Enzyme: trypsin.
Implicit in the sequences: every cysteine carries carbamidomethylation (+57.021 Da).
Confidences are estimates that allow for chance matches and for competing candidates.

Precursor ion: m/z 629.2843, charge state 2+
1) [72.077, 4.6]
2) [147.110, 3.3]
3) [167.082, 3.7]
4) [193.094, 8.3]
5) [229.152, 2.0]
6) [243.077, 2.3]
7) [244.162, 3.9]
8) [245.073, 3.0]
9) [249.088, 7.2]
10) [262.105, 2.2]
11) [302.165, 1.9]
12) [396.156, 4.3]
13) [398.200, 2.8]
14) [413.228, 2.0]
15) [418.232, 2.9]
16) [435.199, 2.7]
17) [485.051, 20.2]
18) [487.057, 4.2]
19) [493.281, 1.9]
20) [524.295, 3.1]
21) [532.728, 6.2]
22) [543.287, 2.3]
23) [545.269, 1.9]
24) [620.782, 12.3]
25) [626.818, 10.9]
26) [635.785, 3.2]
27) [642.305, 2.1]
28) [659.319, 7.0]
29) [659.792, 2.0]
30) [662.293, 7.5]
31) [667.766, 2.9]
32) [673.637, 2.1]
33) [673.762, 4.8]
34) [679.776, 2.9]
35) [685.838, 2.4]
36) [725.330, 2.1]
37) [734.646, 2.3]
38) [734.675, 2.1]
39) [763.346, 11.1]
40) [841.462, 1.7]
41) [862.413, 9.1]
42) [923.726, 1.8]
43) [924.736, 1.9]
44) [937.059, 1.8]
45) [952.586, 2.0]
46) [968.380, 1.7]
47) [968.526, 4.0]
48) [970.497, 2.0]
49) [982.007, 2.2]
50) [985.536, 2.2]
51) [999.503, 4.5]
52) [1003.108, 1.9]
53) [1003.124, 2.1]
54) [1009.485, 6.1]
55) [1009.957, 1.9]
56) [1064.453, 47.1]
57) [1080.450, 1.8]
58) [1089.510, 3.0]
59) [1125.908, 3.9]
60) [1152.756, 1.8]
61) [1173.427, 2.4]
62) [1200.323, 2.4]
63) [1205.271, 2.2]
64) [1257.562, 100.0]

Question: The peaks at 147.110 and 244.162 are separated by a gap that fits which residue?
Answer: Gap 97.052: proline (P), residue mass 97.053.

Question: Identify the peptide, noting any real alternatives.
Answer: M[+15.9949]TFVTGCSNPK - very high

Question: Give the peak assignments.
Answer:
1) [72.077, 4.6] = ?
2) [147.110, 3.3] = y1
3) [167.082, 3.7] = ?
4) [193.094, 8.3] = ?
5) [229.152, 2.0] = ?
6) [243.077, 2.3] = ?
7) [244.162, 3.9] = y2
8) [245.073, 3.0] = ?
9) [249.088, 7.2] = b2
10) [262.105, 2.2] = ?
11) [302.165, 1.9] = ?
12) [396.156, 4.3] = b3
13) [398.200, 2.8] = ?
14) [413.228, 2.0] = ?
15) [418.232, 2.9] = ?
16) [435.199, 2.7] = ?
17) [485.051, 20.2] = ?
18) [487.057, 4.2] = ?
19) [493.281, 1.9] = ?
20) [524.295, 3.1] = ?
21) [532.728, 6.2] = ?
22) [543.287, 2.3] = ?
23) [545.269, 1.9] = ?
24) [620.782, 12.3] = parent-NH3 2+
25) [626.818, 10.9] = ?
26) [635.785, 3.2] = ?
27) [642.305, 2.1] = ?
28) [659.319, 7.0] = ?
29) [659.792, 2.0] = ?
30) [662.293, 7.5] = y6
31) [667.766, 2.9] = ?
32) [673.637, 2.1] = ?
33) [673.762, 4.8] = ?
34) [679.776, 2.9] = ?
35) [685.838, 2.4] = ?
36) [725.330, 2.1] = ?
37) [734.646, 2.3] = ?
38) [734.675, 2.1] = ?
39) [763.346, 11.1] = y7
40) [841.462, 1.7] = ?
41) [862.413, 9.1] = y8
42) [923.726, 1.8] = ?
43) [924.736, 1.9] = ?
44) [937.059, 1.8] = ?
45) [952.586, 2.0] = ?
46) [968.380, 1.7] = ?
47) [968.526, 4.0] = ?
48) [970.497, 2.0] = ?
49) [982.007, 2.2] = ?
50) [985.536, 2.2] = ?
51) [999.503, 4.5] = ?
52) [1003.108, 1.9] = ?
53) [1003.124, 2.1] = ?
54) [1009.485, 6.1] = y9
55) [1009.957, 1.9] = ?
56) [1064.453, 47.1] = ?
57) [1080.450, 1.8] = ?
58) [1089.510, 3.0] = ?
59) [1125.908, 3.9] = ?
60) [1152.756, 1.8] = ?
61) [1173.427, 2.4] = ?
62) [1200.323, 2.4] = ?
63) [1205.271, 2.2] = ?
64) [1257.562, 100.0] = parent

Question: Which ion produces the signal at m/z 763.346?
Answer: The signal at m/z 763.346 corresponds to y7, namely the last 7 residues (TGCSNPK), charge 1+.

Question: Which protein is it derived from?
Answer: Thermosome subunit alpha (CPM_1359, A0A1N5VEY8), residues 357 to 367.

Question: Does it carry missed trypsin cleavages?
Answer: No site was missed.

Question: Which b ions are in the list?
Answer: b2 and b3.